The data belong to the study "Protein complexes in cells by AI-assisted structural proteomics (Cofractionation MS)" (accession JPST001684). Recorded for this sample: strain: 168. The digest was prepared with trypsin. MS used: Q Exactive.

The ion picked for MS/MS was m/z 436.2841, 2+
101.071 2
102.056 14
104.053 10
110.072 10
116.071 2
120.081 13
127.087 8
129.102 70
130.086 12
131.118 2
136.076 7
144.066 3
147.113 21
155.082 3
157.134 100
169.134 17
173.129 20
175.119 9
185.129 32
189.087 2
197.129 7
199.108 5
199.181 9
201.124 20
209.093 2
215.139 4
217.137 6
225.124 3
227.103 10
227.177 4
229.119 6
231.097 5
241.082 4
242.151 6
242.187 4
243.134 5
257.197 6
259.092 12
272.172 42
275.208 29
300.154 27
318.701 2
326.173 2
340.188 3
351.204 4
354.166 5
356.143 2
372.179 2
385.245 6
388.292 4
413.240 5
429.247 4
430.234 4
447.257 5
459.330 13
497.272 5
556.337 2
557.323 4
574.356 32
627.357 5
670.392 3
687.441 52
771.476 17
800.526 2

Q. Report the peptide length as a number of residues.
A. 8 residues.

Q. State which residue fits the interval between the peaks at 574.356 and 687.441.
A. Gap of 113.085 observed, consistent with residue mass 113.084 for leucine or isoleucine (L/I).

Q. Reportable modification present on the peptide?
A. None.

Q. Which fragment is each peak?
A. y1+ +K 147.113, y2+ +K 275.208, y3+ +I 388.292, y4+ +A 459.330, y5+ +D 574.356, y6+ +L 687.441, y7+ +L 800.526, b2+ +AL 185.129, b4+ +LD 413.240, y1-H2O+ 129.102, y1-NH3+ 130.086, y2-H2O+ 257.197, a2+ 157.134, a4+ 385.245, internal LL-CO 199.181, internal LD-CO 201.124, internal LL 227.177, internal LD 229.119, internal IK 242.187, internal LDA 300.154

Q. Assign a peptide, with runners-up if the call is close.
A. ALLDAIKK
How sure: high

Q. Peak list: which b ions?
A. b2 and b4.

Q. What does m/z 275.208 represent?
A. The ion y2+ accounts for m/z 275.208: the last 2 residues (KK), charge 1+.

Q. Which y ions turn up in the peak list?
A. y1, y2, y3, y4, y5, y6 and y7.

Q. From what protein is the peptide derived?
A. Phosphoribosylformylglycinamidine synthase subunit PurL (purL, P12042), residues 621 to 628.